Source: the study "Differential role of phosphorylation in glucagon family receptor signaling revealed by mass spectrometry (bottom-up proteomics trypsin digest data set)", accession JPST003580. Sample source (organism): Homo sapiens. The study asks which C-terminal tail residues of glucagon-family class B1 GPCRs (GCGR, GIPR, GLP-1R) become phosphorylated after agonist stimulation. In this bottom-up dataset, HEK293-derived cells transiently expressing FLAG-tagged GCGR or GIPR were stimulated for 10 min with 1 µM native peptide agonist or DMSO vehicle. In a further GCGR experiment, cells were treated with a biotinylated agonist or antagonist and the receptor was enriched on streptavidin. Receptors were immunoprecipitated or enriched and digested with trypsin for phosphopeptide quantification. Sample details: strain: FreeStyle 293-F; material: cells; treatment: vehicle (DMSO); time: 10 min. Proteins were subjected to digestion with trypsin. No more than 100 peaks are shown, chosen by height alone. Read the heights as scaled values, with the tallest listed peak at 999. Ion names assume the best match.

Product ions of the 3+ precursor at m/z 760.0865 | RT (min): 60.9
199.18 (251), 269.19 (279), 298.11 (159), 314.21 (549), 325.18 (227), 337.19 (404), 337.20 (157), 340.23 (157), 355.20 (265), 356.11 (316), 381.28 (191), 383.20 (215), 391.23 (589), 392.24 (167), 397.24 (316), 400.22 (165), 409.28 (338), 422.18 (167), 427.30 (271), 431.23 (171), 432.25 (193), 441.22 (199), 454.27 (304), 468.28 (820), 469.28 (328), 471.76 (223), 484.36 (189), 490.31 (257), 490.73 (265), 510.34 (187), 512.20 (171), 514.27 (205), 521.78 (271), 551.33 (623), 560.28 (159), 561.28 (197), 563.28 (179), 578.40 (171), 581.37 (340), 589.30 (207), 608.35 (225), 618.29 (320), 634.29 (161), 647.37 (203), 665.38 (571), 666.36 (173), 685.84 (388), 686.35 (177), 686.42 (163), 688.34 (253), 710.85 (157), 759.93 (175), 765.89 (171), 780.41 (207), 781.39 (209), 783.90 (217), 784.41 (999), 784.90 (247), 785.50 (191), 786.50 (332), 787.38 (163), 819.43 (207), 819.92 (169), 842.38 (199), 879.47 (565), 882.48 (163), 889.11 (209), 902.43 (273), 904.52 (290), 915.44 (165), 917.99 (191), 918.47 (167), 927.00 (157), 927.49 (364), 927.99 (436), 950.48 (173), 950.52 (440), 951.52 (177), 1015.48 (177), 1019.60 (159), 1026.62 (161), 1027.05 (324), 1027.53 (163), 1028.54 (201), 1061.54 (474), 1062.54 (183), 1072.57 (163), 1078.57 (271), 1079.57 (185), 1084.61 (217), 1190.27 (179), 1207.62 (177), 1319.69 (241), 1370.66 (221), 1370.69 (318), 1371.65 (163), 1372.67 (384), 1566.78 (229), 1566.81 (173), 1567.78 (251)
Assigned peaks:
mz,ion
454.27,y4+
551.33,y5+ +P
608.35,y6+ +G
665.38,y7+ +G
780.41,y8+ +D
879.47,y9+ +V
950.52,y10+ +A
1078.57,y11+ +Q
1207.62,y12+ +E
1370.66,y13+ +Y
685.84,y13++
1566.78,y15+ +PV
783.90,y15++
819.43,y16++ +A
314.21,b3+ +LIS
427.30,b4+ +L
431.23,y9-H2O++
1061.54,y11-NH3+
917.99,y18-NH3++
409.28,b4-H2O+
199.18,a2+
686.35,y13++ M+1
819.92,y16++ M+1
951.52,y10+ M+1
1062.54,y11-NH3+ M+1
1079.57,y11+ M+1
1567.78,y15+ M+1
Best match: LISLLTAPVYEQAVDGGPGLHK
Chance of being right: 99%
Alternative assignments: -
Mods: none | Molecular formula: C104H168N26O31 | Calculated mass: 2277.2369 Da | Error: +0.3 ppm | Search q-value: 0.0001 | Neutral mass: 2277.238 Da | Stretches of unproven order: L1-S3, L5-T6, P8-V9, G19-K22